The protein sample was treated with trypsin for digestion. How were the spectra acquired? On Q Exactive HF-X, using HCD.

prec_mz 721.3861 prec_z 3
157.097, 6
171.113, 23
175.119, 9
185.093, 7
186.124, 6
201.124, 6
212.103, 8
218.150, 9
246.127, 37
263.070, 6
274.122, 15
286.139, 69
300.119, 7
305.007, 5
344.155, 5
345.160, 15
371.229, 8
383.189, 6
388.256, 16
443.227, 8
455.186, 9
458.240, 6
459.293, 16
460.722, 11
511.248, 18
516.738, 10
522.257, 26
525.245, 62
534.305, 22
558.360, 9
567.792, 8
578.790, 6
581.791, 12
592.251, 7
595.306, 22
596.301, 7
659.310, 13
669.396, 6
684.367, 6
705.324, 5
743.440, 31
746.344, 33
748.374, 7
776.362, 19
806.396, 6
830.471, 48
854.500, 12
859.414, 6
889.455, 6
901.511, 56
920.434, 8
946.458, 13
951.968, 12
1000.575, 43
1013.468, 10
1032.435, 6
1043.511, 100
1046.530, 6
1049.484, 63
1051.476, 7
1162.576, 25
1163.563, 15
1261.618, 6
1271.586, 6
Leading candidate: C(cam)LALHPNNEIVASGQVAGLAK
ID confidence: very strong, 99%
Calculated monoisotopic mass: 2161.1314 Da | Precursor error: +2.4 ppm | Matched intensity: 54% | Bonds covered: 15 of 20 | Measured neutral mass: 2161.136 Da | Order taken from the database: C1-L2, P6-N7, G14-Q15, G18-L19, A20-K21
Ions assigned:
218.150  y2
388.256  y4
459.293  y5
558.360  y6
743.440  y8
830.471  y9
901.511  y10
1000.575  y11
274.122  b2
345.160  b3
458.240  b4
595.306  b5
806.396  b7
920.434  b8
460.722  b8^2+
1049.484  b9
525.245  b9^2+
1162.576  b10
581.791  b10^2+
1261.618  b11
201.124  y2-NH3
371.229  y4-NH3
669.396  y7-NH3
516.738  b9-NH3^2+
246.127  a2
171.113  int. VA
212.103  int. PN
344.155  int. ASGQ
455.186  int. PNNE